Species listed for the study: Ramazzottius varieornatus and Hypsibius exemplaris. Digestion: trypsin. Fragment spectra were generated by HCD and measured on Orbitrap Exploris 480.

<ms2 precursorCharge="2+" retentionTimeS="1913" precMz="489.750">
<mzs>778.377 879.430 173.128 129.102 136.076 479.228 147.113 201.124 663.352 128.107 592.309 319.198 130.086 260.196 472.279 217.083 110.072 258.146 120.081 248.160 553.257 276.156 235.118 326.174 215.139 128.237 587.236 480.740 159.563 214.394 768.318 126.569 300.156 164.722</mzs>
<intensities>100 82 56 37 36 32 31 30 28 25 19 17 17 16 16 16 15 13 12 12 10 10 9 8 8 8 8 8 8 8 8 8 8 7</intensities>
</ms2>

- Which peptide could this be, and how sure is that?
  VTDALC(+57.02)ATK
ID confidence: 99%

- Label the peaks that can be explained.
  y1 at 147.113, y2 at 248.160, y3 at 319.198, y4 at 479.228, y5 at 592.309, y6 at 663.352, y7 at 778.377, y8 at 879.430, b2 at 201.124, y1-H2O at 129.102, y1-NH3 at 130.086, a2 at 173.128, p-H2O++ at 480.740, int TD at 217.083, int DAL at 300.156

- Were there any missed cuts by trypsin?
  No, none.

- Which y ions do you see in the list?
  y1, y2, y3, y4, y5, y6, y7 and y8.

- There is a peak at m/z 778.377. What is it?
  m/z 778.377 is identified as y7, representing the last 7 residues (DALCATK), charge 1+.

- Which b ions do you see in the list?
  b2.